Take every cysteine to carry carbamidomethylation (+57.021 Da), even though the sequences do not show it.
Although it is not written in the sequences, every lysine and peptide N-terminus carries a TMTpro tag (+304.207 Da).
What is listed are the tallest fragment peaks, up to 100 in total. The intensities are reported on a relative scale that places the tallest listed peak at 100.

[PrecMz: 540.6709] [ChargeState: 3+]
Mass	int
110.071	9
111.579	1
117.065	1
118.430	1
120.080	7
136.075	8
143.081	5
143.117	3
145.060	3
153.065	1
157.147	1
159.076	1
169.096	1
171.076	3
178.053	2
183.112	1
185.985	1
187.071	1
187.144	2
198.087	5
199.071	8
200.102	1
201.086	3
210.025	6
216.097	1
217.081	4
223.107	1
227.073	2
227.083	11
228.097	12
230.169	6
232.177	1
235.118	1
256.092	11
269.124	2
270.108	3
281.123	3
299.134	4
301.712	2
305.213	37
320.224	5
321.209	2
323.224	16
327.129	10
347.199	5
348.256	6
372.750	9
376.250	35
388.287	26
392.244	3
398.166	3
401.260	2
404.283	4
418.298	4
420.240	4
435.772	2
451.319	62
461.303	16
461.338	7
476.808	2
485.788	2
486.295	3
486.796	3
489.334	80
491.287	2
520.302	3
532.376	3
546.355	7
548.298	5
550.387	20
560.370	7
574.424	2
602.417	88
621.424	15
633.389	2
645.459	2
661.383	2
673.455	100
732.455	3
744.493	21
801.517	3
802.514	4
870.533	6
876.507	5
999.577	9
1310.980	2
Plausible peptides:
* AIIAAGS[-18.0106]EAVK 80%
* AIIAAGSE[-18.0106]AVK 10%
Assigned peaks, taking the likeliest candidate: 451.319 y1 | 550.387 y2 | 621.424 y3 | 876.507 y6 | 376.250 b1 | 489.334 b2 | 602.417 b3 | 673.455 b4 | 744.493 b5 | 801.517 b6 | 870.533 b7 | 999.577 b8 | 532.376 y2-18 | 732.455 y4-18 | 348.256 a1 | 461.338 a2 | 574.424 a3 | 645.459 a4 | 143.081 AA internal | 171.076 S[-18.0106]E-28 internal | 198.087 AGS[-18.0106] internal | 199.071 S[-18.0106]E internal | 200.102 AAG internal | 201.086 EA internal | 256.092 GS[-18.0106]E internal | 269.124 AAGS[-18.0106] internal | 270.108 S[-18.0106]EA internal | 327.129 AGS[-18.0106]E internal | 305.213 intact tag

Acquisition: The proteins were cleaved with trypsin. These spectra were measured on Orbitrap Exploris 480. Where isotope peaks gave a fragment's charge, it was converted to its singly charged m/z.